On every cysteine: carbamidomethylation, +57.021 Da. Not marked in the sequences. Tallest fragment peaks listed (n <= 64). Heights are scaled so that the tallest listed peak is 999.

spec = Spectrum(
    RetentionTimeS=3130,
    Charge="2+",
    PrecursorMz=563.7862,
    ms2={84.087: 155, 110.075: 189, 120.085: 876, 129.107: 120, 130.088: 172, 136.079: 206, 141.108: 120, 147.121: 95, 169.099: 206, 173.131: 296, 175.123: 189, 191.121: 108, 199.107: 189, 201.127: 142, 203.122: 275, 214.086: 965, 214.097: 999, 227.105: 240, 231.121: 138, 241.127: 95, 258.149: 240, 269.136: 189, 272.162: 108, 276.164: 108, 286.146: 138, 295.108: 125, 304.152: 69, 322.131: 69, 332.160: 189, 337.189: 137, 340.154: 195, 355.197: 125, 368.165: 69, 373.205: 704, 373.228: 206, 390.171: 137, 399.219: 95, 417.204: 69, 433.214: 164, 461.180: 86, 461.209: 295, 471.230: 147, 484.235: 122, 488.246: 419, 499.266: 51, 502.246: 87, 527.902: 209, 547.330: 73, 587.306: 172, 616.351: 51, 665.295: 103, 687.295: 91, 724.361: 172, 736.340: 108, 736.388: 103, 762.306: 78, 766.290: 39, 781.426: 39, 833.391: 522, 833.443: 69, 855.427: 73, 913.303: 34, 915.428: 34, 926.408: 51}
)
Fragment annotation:
* 173.131 = a2
* 175.123 = y1
* 201.127 = b2
* 272.162 = b3
* 286.146 = y2-H2O
* 471.230 = y4-NH3
* 488.246 = y4
* 587.306 = y5
* 724.361 = y6
* 736.388 = b7
* 855.427 = y7
Interpretation: SIAMHVPSER (confidence 90%)
Modifications: none; Elemental formula: C47H79N15O15S; Theoretical neutral mass: 1125.5601 Da; Precursor mass error: -2.0 ppm; Share of listed intensity explained: 16%; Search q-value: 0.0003; Protein's organism: Helicobacter pylori; Neutral mass: 1125.558 Da; Residues whose order the peaks leave open: S1-I2, S8-E9

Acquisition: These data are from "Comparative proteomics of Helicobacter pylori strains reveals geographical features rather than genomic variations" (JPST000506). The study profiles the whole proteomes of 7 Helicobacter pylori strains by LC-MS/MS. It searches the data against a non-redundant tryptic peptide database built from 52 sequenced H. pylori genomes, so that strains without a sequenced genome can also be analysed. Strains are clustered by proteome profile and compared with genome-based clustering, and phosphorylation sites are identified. Recorded for this sample: organism: Helicobacter pylori. Protease used: trypsin.